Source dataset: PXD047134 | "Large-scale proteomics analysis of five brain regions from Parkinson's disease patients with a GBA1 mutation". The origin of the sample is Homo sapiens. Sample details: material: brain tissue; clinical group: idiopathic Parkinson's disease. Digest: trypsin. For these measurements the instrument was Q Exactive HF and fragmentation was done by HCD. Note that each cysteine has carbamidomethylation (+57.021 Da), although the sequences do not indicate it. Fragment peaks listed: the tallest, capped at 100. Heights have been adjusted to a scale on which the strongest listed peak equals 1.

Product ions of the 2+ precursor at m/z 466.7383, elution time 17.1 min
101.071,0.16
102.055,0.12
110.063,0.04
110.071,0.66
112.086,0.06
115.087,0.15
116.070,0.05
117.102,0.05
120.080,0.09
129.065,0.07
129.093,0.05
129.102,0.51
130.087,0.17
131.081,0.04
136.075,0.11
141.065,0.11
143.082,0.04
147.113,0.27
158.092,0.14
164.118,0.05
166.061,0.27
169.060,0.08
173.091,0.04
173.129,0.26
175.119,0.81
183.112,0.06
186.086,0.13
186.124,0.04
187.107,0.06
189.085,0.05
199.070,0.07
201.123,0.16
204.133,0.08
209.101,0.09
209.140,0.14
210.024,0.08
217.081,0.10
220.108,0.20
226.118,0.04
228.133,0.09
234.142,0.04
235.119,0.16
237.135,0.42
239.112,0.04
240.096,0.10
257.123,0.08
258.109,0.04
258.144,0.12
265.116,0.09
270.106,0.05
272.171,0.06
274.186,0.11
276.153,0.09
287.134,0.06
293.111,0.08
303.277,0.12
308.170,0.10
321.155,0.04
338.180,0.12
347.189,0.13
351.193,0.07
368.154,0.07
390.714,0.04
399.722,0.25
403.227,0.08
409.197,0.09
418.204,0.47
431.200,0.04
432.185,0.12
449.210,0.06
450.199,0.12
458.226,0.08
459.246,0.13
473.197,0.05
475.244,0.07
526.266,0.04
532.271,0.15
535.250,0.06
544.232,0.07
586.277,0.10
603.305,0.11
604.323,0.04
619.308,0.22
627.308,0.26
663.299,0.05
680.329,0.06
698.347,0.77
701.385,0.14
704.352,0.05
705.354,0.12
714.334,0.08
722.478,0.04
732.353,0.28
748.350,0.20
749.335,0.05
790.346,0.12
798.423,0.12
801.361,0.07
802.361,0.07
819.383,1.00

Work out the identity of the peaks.
101.07 -> imm Q, 102.06 -> imm E, 129.10 -> y1-H2O, 130.09 -> y1-NH3, 147.11 -> y1, 173.13 -> a2, 183.11 -> b2-H2O, 201.12 -> b2, 258.14 -> y2-H2O, 276.15 -> y2, 347.19 -> y3, 458.23 -> b4, 473.20 -> internal-SEQQ, 475.24 -> y4, 586.28 -> b5, 603.31 -> y5, 714.33 -> y6-H2O, 732.35 -> y6, 801.36 -> y7-H2O, 802.36 -> y7-NH3, 819.38 -> y7

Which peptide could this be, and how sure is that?
ISEQQAEK (99%)

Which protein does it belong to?
Mitochondrial adenyl nucleotide antiporter SLC25A25 (SLC25A25, Q6KCM7), residues 114 to 121.